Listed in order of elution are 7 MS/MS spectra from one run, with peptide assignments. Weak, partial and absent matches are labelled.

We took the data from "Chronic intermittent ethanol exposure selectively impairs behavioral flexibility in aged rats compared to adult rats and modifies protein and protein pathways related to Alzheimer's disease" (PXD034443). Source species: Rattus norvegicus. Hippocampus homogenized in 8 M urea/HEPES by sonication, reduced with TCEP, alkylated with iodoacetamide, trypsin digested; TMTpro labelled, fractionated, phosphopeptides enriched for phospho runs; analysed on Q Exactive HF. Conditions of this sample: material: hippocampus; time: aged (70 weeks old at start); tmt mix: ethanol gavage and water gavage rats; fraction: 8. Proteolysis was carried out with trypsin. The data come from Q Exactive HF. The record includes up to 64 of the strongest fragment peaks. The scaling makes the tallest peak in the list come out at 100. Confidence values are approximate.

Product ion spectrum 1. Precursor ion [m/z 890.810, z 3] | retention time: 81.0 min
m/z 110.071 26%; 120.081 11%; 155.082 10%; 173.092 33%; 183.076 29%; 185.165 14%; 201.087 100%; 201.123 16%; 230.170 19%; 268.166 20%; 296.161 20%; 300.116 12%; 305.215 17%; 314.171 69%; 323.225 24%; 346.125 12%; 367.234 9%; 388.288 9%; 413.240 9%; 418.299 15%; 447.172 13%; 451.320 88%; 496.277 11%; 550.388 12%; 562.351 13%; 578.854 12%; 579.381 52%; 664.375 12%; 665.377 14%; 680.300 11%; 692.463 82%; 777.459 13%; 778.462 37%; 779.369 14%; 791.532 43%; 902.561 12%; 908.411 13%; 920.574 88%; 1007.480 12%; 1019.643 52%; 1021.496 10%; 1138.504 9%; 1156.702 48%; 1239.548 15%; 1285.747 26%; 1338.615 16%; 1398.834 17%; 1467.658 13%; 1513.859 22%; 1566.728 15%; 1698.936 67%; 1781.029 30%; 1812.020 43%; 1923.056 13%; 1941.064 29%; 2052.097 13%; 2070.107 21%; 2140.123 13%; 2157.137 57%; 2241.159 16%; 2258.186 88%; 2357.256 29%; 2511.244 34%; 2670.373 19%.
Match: EAIVTSEELGQDLEHVEVLQK[+304.2071] 99%
Bonds covered: 18 of 20 | Measured neutral mass: 2669.408 Da | Order taken from the database: E1-A2, G10-Q11
Identified fragments: [(110.071, "imm(H)"), (173.092, "a2"), (183.076, "b2-H2O"), (201.087, "b2"), (201.123, "internal-VT"), (296.161, "b3-H2O"), (305.215, "whole tag"), (314.171, "b3"), (346.125, "internal-SEE"), (413.240, "b4"), (447.172, "internal-TSEE"), (451.320, "y1"), (496.277, "b5-H2O"), (562.351, "y2-NH3"), (578.854, "y7²⁺"), (579.381, "y2"), (692.463, "y3"), (791.532, "y4"), (902.561, "y5-H2O"), (920.574, "y5"), (1019.643, "y6"), (1156.702, "y7"), (1285.747, "y8"), (1398.834, "y9"), (1513.859, "y10"), (1698.936, "y12"), (1812.020, "y13"), (1923.056, "y14-H2O"), (1941.064, "y14"), (2052.097, "y15-H2O"), (2070.107, "y15"), (2140.123, "y16-NH3"), (2157.137, "y16"), (2241.159, "y17-NH3"), (2258.186, "y17"), (2357.256, "y18")]

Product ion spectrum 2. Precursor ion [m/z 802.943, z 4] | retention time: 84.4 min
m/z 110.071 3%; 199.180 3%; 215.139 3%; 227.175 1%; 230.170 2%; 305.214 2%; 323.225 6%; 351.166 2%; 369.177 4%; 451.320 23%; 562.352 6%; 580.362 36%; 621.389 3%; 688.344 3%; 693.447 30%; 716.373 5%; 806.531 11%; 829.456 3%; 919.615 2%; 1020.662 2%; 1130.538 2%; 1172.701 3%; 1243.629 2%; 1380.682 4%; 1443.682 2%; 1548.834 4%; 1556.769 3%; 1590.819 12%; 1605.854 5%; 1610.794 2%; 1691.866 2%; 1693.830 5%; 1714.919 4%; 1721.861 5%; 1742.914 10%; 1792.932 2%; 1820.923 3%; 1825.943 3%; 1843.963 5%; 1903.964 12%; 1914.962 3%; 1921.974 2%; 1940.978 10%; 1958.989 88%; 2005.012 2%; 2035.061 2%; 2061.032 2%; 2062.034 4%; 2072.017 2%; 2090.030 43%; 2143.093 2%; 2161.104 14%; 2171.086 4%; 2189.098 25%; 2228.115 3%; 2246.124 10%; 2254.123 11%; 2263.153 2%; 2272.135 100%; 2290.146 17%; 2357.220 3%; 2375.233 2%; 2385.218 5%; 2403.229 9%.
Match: [+304.2071]-Q[-17.0265]GVTPLHLASQEGHTDMVTLLLEK[+304.2071] 35%; [+304.2071]-QGVTPLHLASQ[-17.0265]EGHTDMVTLLLEK[+304.2071] 35%
Same sequence; the site is what is uncertain.
Measured neutral mass: 3207.743 Da
Identified fragments (first sequence): [(110.071, "imm(H)"), (199.180, "internal-LL-CO"), (215.139, "internal-TL"), (227.175, "internal-LL"), (305.214, "whole tag"), (451.320, "y1"), (562.352, "y2-H2O"), (580.362, "y2"), (693.447, "y3"), (806.531, "y4"), (919.615, "y5"), (1020.662, "y6"), (1548.834, "b12"), (1605.854, "b13"), (1714.919, "a14"), (1742.914, "b14"), (1825.943, "b15-H2O"), (1843.963, "b15"), (1940.978, "b16-H2O"), (1958.989, "b16"), (2062.034, "a17"), (2072.017, "b17-H2O"), (2090.030, "b17"), (2161.104, "a18"), (2171.086, "b18-H2O"), (2189.098, "b18"), (2272.135, "b19-H2O"), (2290.146, "b19"), (2375.233, "a20"), (2385.218, "b20-H2O"), (2403.229, "b20")]

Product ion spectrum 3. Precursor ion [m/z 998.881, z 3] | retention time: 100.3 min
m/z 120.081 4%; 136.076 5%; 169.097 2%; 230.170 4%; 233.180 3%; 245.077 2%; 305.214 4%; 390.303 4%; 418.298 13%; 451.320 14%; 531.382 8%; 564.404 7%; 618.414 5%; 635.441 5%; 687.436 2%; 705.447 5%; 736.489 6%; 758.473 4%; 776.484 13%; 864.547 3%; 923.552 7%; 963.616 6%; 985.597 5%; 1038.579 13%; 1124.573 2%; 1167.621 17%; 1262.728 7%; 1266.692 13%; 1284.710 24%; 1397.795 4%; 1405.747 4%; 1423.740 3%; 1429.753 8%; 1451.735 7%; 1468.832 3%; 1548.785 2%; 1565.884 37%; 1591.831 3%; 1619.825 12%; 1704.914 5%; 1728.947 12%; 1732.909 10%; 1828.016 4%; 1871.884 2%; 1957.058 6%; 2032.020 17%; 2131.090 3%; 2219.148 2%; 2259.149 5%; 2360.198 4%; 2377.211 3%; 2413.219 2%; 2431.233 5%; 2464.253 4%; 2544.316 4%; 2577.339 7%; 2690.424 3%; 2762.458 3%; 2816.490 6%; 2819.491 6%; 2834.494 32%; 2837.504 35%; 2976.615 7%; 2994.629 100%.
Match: [+304.2071]-LLSSAFDEVYPALPSDVQTAIK[+304.2071] + a sodium ion in place of a proton (+21.982 Da) (site open) 90%
Measured neutral mass: 2993.621 Da
Identified fragments: [(120.081, "imm(F)"), (136.076, "imm(Y)"), (169.097, "internal-PA"), (245.077, "internal-DE"), (305.214, "whole tag"), (390.303, "a1"), (418.298, "b1"), (451.320, "y1"), (531.382, "b2"), (564.404, "y2"), (618.414, "b3"), (635.441, "y3"), (687.436, "b4-H2O"), (705.447, "b4"), (736.489, "y4"), (758.473, "b5-H2O"), (776.484, "b5"), (864.547, "y5"), (923.552, "b6"), (963.616, "y6"), (1038.579, "b7"), (1167.621, "b8"), (1266.692, "b9"), (1284.710, "y9"), (1397.795, "y10"), (1429.753, "b10"), (1468.832, "y11"), (1565.884, "y12"), (1728.947, "y13"), (1828.016, "y14"), (1957.058, "y15"), (2032.020, "b16"), (2131.090, "b17"), (2219.148, "y17"), (2259.149, "b18"), (2360.198, "b19"), (2377.211, "y19"), (2413.219, "b20-H2O"), (2431.233, "b20"), (2464.253, "y20"), (2544.316, "b21"), (2577.339, "y21"), (2994.629, "parent")]

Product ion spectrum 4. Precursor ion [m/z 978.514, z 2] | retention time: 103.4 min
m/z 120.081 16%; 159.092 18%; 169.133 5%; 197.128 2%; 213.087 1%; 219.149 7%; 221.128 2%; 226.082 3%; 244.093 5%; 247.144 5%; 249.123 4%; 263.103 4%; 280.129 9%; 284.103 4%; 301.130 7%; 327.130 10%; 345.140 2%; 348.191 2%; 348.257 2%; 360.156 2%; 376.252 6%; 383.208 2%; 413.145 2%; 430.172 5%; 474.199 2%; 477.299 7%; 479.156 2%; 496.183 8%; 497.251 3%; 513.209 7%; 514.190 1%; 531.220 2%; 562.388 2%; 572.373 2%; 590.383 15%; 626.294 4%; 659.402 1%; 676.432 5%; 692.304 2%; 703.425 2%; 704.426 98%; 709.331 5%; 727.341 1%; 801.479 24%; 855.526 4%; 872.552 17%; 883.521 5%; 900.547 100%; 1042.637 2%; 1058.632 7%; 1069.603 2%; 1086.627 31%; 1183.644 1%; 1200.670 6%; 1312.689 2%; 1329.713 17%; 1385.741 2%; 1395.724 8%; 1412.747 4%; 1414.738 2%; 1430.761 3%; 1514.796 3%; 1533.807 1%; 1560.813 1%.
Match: [+304.2071]-ATLNPVWNETFVFN 99%
Bonds covered: 11 of 13 | Source protein: Protein kinase C gamma type (Prkcg, P63319) | Measured neutral mass: 1955.013 Da | Order taken from the database: F11-V12, F13-N14
Identified fragments: [(120.081, "imm(F)"), (159.092, "imm(W)"), (169.133, "internal-PV-CO"), (197.128, "internal-PV"), (219.149, "internal-FV-CO"), (221.128, "internal-TF-CO"), (226.082, "internal-NE-H2O"), (244.093, "internal-NE"), (247.144, "internal-FV"), (249.123, "internal-TF"), (263.103, "y2-NH3"), (280.129, "y2"), (301.130, "internal-WN"), (327.130, "internal-NET-H2O"), (345.140, "internal-NET"), (348.191, "internal-TFV"), (348.257, "a1"), (376.252, "b1"), (383.208, "internal-PVW"), (430.172, "internal-WNE"), (477.299, "b2"), (497.251, "internal-NPVW"), (531.220, "internal-WNET"), (562.388, "a3"), (572.373, "b3-H2O"), (590.383, "b3"), (626.294, "internal-PVWNE"), (676.432, "a4"), (704.426, "b4"), (727.341, "internal-PVWNET"), (801.479, "b5"), (872.552, "a6"), (883.521, "b6-NH3"), (900.547, "b6"), (1058.632, "a7"), (1069.603, "b7-NH3"), (1086.627, "b7"), (1183.644, "b8-NH3"), (1200.670, "b8"), (1312.689, "b9-NH3"), (1329.713, "b9"), (1412.747, "b10-H2O"), (1430.761, "b10"), (1560.813, "b11-NH3")]

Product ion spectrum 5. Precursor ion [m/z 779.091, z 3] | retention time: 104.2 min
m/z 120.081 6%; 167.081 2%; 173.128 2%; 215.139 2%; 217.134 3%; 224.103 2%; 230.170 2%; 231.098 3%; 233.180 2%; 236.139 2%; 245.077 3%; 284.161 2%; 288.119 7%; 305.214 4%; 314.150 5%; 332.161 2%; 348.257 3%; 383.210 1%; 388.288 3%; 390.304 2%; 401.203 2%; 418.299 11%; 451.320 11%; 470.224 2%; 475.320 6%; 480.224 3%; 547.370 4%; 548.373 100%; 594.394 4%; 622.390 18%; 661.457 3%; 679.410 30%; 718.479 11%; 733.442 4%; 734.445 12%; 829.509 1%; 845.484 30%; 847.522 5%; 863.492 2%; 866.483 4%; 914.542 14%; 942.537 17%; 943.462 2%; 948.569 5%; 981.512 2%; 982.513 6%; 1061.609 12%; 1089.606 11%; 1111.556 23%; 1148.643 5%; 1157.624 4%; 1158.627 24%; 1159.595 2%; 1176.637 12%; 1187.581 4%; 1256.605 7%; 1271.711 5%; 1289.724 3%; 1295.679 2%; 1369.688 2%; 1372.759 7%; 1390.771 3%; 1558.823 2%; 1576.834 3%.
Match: [+304.2071]-IGFGPS[+79.9663]PFSLTEGLPK[+304.2071] 95%
Bonds covered: 12 of 15 | Source protein: Neurofilament heavy polypeptide (Nefh, P16884) | Measured neutral mass: 2334.251 Da | Order taken from the database: P5-S6, P7-F8, S9-L10
Identified fragments: [(120.081, "imm(F)"), (215.139, "internal-LT"), (231.098, "internal-TE"), (288.119, "internal-TEG"), (305.214, "whole tag"), (314.150, "internal-PFS-H2O"), (332.161, "internal-PFS"), (390.304, "a1"), (401.203, "internal-LTEG"), (418.299, "b1"), (451.320, "y1"), (475.320, "b2"), (548.373, "y2"), (594.394, "a3"), (622.390, "b3"), (661.457, "y3"), (679.410, "b4"), (718.479, "y4"), (829.509, "y5-H2O"), (845.484, "b6-H3PO4"), (847.522, "y5"), (942.537, "b7-H3PO4"), (943.462, "b6"), (948.569, "y6"), (1089.606, "b8-H3PO4"), (1159.595, "a8"), (1176.637, "b9-H3PO4"), (1187.581, "b8"), (1256.605, "b9-H2O"), (1289.724, "b10-H3PO4"), (1369.688, "b10-H2O"), (1390.771, "b11-H3PO4"), (1576.834, "b13-H3PO4")]

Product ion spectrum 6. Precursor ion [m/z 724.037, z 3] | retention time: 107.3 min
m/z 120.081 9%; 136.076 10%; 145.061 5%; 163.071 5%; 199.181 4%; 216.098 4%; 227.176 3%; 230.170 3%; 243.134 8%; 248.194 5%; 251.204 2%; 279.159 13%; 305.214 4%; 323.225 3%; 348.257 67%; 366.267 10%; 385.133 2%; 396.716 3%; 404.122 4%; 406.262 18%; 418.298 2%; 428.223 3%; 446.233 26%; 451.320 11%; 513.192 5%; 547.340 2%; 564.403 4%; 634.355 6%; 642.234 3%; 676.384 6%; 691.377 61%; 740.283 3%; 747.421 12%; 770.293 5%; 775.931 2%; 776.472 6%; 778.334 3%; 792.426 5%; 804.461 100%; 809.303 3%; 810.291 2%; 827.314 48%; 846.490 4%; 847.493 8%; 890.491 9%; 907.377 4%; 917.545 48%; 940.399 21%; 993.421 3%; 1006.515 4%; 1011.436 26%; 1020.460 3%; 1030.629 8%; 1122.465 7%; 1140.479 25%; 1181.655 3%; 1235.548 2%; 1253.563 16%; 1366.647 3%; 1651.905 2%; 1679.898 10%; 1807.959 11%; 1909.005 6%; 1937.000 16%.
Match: [+304.2071]-TPMGLLLEALGQEQEAGS plus a sodium ion in place of a proton (+21.982 Da), site not determined 90%
Source protein: PRA1 family protein (Praf2, A0A0G2JTX2) | Measured neutral mass: 2169.089 Da
Identified fragments: [(145.061, "y2-H2O"), (163.071, "y2"), (199.181, "internal-LL-CO"), (216.098, "y3-H2O"), (227.176, "internal-LL"), (243.134, "internal-LE"), (305.214, "whole tag"), (406.262, "b1"), (634.355, "b3"), (642.234, "y6"), (691.377, "b4"), (770.293, "y7"), (776.472, "a5"), (804.461, "b5"), (809.303, "y8-H2O"), (810.291, "y8-NH3"), (827.314, "y8"), (917.545, "b6"), (940.399, "y9"), (993.421, "y10-H2O"), (1011.436, "y10"), (1030.629, "b7"), (1122.465, "y11-H2O"), (1140.479, "y11"), (1235.548, "y12-H2O"), (1253.563, "y12"), (1366.647, "y13"), (1651.905, "a13"), (1679.898, "b13"), (1807.959, "b14"), (1909.005, "a15"), (1937.000, "b15")]

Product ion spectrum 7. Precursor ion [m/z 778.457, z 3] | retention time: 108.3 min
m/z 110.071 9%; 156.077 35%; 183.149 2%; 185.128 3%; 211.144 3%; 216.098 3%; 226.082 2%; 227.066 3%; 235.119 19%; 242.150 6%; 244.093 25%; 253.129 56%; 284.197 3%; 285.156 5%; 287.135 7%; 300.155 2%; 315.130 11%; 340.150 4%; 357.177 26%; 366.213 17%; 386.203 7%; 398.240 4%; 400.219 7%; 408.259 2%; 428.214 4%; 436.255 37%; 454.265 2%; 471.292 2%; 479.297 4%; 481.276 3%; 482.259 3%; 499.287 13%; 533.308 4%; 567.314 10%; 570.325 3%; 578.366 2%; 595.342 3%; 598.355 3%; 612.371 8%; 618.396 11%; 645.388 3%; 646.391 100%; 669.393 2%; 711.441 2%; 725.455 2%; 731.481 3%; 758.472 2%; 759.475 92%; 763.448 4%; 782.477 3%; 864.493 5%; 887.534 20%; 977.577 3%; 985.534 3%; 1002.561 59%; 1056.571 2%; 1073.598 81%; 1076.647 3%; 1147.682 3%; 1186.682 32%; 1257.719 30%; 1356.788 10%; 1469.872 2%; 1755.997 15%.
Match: [+304.2071]-MPIIQDALAVLTNAVIIPH 99%
Bonds covered: 17 of 18 | Measured neutral mass: 2332.349 Da | Order taken from the database: N13-A14
Identified fragments: [(110.071, "imm(H)"), (156.077, "y1"), (183.149, "internal-PI-CO"), (185.128, "internal-AL"), (211.144, "internal-PI"), (216.098, "internal-TN"), (235.119, "y2-H2O"), (242.150, "internal-IQ"), (244.093, "internal-QD"), (253.129, "y2"), (284.197, "internal-LAV"), (285.156, "internal-NAV"), (287.135, "internal-TNA"), (300.155, "internal-DAL"), (315.130, "internal-QDA"), (357.177, "internal-IQD"), (366.213, "y3"), (386.203, "internal-TNAV"), (398.240, "internal-NAVI"), (400.219, "internal-LTNA"), (408.259, "a1"), (428.214, "internal-IQDA"), (436.255, "b1"), (479.297, "y4"), (533.308, "b2"), (567.314, "internal-PIIQD"), (578.366, "y5"), (618.396, "a3"), (646.391, "b3"), (731.481, "a4"), (759.475, "b4"), (763.448, "y7"), (864.493, "y8"), (887.534, "b5"), (977.577, "y9"), (985.534, "b6-NH3"), (1002.561, "b6"), (1056.571, "b7-NH3"), (1073.598, "b7"), (1076.647, "y10"), (1147.682, "y11"), (1186.682, "b8"), (1257.719, "b9"), (1356.788, "b10"), (1469.872, "b11"), (1755.997, "b14")]